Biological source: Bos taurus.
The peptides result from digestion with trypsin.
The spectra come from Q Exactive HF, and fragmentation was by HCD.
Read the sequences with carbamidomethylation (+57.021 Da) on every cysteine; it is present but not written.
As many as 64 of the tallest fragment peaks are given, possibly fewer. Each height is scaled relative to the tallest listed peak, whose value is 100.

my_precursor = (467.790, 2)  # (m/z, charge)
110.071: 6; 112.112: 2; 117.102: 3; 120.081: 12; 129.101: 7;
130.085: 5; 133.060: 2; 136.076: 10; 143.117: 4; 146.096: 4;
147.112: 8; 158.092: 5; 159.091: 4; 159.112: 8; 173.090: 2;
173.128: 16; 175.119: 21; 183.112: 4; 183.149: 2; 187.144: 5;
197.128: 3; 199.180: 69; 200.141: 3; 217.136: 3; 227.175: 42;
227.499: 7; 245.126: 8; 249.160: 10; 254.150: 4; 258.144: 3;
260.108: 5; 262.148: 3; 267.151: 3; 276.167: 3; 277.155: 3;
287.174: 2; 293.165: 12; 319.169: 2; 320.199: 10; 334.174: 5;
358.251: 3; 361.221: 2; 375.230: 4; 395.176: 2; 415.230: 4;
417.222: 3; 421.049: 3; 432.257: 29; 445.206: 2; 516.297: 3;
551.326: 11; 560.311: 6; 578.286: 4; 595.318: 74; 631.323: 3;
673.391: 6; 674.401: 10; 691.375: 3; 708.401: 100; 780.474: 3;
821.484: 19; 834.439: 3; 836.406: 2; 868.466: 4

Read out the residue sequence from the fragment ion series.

Precursor m/z = 467.790, charge = 2+, neutral mass = 933.565 Da.

y series, reading in from the C-terminus, initial value water plus a proton (19.018):
y1 175.119: +156.101 = R
y2 262.148: +87.029 = S
y3 375.230: +113.082 = L/I
y4 432.257: +57.027 = G
y5 595.318: +163.061 = Y
y6 708.401: +113.083 = L/I
y7 821.484: +113.083 = L/I
Last y -> MH+ (whole peptide): 113.09 = L/I

Peptide: LLLYGLSR | calculated mass: 933.565 Da. The ladders do not distinguish L from I.

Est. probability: 99%
Interpreted peaks: 175.12 is y1+ | 262.15 is y2+ | 375.23 is y3+ | 432.26 is y4+ | 595.32 is y5+ | 708.40 is y6+ | 821.48 is y7+ | 227.18 is b2+ | 158.09 is y1-NH3+ | 245.13 is y2-NH3+ | 415.23 is y4-NH3+ | 578.29 is y5-NH3+ | 691.38 is y6-NH3+ | 199.18 is a2+ | 249.16 is internal LY-CO | 258.14 is internal GLS | 277.16 is internal LY | 334.17 is internal LYG | 136.08 is Imm-Y